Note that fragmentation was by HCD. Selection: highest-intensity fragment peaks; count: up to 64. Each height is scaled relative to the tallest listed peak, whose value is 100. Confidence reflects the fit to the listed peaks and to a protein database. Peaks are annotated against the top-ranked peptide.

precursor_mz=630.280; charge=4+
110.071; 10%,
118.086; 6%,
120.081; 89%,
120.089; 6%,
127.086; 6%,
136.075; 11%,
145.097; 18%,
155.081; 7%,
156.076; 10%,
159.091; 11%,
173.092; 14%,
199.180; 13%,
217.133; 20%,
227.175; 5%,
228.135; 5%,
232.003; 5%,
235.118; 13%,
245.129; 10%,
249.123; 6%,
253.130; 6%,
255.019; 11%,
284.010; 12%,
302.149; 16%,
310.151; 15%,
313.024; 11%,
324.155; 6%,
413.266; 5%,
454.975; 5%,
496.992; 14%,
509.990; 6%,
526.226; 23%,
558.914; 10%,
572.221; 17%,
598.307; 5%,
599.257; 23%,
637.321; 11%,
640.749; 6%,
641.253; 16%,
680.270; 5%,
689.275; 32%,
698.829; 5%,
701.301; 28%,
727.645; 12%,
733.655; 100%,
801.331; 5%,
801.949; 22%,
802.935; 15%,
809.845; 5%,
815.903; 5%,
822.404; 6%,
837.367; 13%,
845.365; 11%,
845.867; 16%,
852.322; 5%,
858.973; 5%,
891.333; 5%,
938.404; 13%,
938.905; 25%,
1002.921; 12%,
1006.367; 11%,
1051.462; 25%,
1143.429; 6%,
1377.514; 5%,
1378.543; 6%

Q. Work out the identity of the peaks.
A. 156.076 y_1 | 253.130 y_2 | 310.151 y_3 | 526.226 y_5 | 641.253 y_6 | 1006.367 y_9 | 1143.429 y_10 | 572.221 y_10++ | 640.749 y_11++ | 689.275 y_12++ | 809.845 y_14++ | 845.365 y_15++ | 938.404 y_16++ | 1002.921 y_17++ | 1051.462 y_18++ | 701.301 y_18+++ | 733.655 y_19+++ | 173.092 b_2 | 235.118 y_2-H2O | 680.270 y_12-H2O++ | 801.331 y_14-NH3++ | 155.081 b_2-H2O | 302.149 b_3-H2O | 145.097 a_2 | 217.133 int FP-CO | 245.129 int FP | 249.123 int TF | 324.155 int PPE | 110.071 imm(H) | 120.081 imm(F) | 136.075 imm(Y) | 159.091 imm(W) | 845.867 y_15++ iso1 | 938.905 y_16++ iso1

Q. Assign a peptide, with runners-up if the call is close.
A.
1. ATFPPEWAQLPHHDSYDSEGPH (99%)

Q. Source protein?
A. Gamma-glutamylaminecyclotransferase (GGACT, Q9BVM4), residues 122 to 143.

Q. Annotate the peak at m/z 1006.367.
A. At m/z 1006.367: y_9, corresponding to the last 9 residues (DSYDSEGPH), charge 1+.

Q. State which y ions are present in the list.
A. y1, y2, y3, y5, y6, y9, y10, y11, y12, y14, y15, y16, y17, y18 and y19.